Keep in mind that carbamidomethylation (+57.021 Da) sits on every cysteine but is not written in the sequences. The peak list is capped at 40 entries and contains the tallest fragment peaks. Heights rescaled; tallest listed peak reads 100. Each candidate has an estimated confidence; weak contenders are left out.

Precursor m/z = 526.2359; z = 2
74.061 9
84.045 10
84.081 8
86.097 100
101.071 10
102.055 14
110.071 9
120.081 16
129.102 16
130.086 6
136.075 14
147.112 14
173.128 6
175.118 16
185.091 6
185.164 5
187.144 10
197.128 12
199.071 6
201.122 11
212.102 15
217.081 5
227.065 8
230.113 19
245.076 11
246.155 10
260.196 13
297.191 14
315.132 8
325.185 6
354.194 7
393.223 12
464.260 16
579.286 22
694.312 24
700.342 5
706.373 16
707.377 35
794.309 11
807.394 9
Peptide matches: {"EDLDDAFAR": "very strong"}
Modified residues: none | Elemental formula: C44H66N12O18 | Backbone bonds with an ion: 7 of 8 | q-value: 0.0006 | Observed mass: 1050.457 Da
What each peak is: {"immonium E-H2O": 84.045, "immonium L/I": 86.097, "a(1)": 102.055, "immonium F": 120.081, "y(1)": 175.118, "a(2)": 217.081, "b(2)-H2O": 227.065, "b(2)": 245.076, "y(2)": 246.155, "y(3)": 393.223, "y(4)": 464.260, "y(5)": 579.286, "y(6)": 694.312, "y(7)": 807.394}

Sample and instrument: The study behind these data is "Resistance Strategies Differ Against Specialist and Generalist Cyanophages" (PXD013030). Peptides were produced with trypsin as the protease. Mass spectrometer Q Exactive, fragmentation HCD.